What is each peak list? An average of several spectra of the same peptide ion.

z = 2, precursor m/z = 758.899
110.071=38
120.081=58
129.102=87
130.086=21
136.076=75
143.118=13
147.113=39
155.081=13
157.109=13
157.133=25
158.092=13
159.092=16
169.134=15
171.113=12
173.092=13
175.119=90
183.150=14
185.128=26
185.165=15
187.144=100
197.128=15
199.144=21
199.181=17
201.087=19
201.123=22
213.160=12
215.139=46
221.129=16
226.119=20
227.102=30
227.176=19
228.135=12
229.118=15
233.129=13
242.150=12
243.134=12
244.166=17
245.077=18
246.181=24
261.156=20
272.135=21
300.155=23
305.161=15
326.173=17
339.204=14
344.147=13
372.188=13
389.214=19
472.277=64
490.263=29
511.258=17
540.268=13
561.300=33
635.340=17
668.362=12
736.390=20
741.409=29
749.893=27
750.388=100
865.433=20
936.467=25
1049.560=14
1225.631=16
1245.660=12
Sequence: RDVVSFLGASYFR, probability 60%
Ions assigned: 120.081 [imm(F)]; 136.076 [imm(Y)]; 157.109 [y1-18]; 158.092 [y1-17]; 175.119 [y1]; 242.150 [int. LGA]; 272.135 [b2]; 305.161 [y2-17]; 389.214 [int. FLGA]; 540.268 [b5-17]; 749.893 [parent-18^2]; 750.388 [parent-17^2]; 1245.660 [y11]

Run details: Sample source (organism): Escherichia coli. Fragmentation method: HCD.